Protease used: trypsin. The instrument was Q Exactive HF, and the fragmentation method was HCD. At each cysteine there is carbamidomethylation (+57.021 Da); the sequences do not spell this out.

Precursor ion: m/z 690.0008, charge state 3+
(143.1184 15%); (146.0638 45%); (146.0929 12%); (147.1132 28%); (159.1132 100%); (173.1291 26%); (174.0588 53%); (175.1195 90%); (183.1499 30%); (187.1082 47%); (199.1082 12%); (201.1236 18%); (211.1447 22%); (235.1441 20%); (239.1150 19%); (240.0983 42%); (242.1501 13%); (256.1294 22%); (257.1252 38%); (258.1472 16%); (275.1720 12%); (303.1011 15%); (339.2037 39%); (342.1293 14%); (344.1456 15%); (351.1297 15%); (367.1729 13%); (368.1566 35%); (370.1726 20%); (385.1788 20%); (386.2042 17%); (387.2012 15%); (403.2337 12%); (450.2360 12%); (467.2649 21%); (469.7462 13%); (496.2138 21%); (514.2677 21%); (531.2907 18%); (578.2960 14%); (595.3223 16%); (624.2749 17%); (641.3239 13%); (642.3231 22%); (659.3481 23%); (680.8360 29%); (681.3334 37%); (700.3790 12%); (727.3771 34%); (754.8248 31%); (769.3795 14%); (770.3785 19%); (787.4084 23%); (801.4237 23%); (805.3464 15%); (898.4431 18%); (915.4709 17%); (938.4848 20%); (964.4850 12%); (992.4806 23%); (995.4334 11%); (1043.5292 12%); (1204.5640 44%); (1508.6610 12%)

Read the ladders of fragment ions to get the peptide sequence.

Precursor at m/z 690.0008 and 3+, hence neutral mass 2066.981 Da.

Beginning at water plus a proton (19.018), read the y ions from the C-terminus:
y1 147.1132: +128.0954 = K
y2 275.1720: +128.0588 = Q
y3 403.2337: +128.0617 = Q
y4 531.2907: +128.0570 = Q
y5 659.3481: +128.0574 = Q
y6 787.4084: +128.0603 = Q
y7 915.4709: +128.0625 = Q
y8 1043.5292: +128.0583 = Q
Between the last y ion and the whole peptide (MH+): 1024.46 = an unassigned stretch

The b-ion series, read from the N-terminus, with a start of 1.007 (one proton):
b1 174.0588: +173.0515 = M with the terminal +42.01
b2 303.1011: +129.0423 = E

Across the two ladders, b 303.1011 to the complement of y 1043.5292: 722.36 = an unassigned stretch

Partial sequence: (ac)-ME<722.36>QQQQQQQK.

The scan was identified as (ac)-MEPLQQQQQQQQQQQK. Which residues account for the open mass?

The gap of 722.36 is PLQQQQ, calculated 722.371.
The whole peptide comes to 2066.980 Da, against 2066.981 measured.

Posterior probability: 99%
Assignments: 146.06 a1, 147.11 y1, 174.06 b1, 258.15 y2-NH3, 275.17 y2, 303.10 b2, 339.20 int. PLQ, 386.20 y3-NH3, 403.23 y3, 467.26 int. PLQQ, 514.27 y4-NH3, 531.29 y4, 595.32 int. PLQQQ, 624.27 b5-NH3, 642.32 y5-NH3, 659.35 y5, 770.38 y6-NH3, 787.41 y6, 898.44 y7-NH3, 915.47 y7, 1043.53 y8